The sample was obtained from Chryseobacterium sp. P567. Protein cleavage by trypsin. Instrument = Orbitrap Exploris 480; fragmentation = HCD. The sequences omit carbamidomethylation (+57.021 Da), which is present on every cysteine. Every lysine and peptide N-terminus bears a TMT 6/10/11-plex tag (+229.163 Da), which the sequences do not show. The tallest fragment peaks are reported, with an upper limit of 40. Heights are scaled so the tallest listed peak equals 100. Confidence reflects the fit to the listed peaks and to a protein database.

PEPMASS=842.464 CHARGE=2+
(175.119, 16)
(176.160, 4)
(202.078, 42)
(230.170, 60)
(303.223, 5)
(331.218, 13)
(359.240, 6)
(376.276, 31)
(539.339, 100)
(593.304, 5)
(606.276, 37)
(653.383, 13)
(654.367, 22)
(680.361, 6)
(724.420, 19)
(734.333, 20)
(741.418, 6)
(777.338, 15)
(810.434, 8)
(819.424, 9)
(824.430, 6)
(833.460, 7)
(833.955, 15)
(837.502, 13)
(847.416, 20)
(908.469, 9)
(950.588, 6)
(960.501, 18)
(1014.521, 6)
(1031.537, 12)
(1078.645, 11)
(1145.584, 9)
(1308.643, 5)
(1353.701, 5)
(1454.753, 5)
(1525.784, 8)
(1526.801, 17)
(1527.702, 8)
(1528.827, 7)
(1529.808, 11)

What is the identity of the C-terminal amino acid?
K (lysine).

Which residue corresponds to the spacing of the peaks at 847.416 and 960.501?
A difference of 113.085 is observed; it matches leucine or isoleucine (L/I), residue mass 113.084.

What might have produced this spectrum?
TCDQIIANYK
Estimated confidence: 99%

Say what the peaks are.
{"y2": 539.339, "intact tag": 230.170, "b3": 606.276, "y1": 376.276, "b4": 734.333, "b5": 847.416, "y4": 724.420, "b6": 960.501, "precursor-NH3++": 833.955, "b1": 331.218, "y3": 653.383, "y5": 837.502, "b7": 1031.537, "y7": 1078.645, "a5": 819.424, "b8": 1145.584, "precursor-H2O++": 833.460, "b7-NH3": 1014.521, "y6": 950.588, "y9": 1353.701, "a1": 303.223, "b9": 1308.643}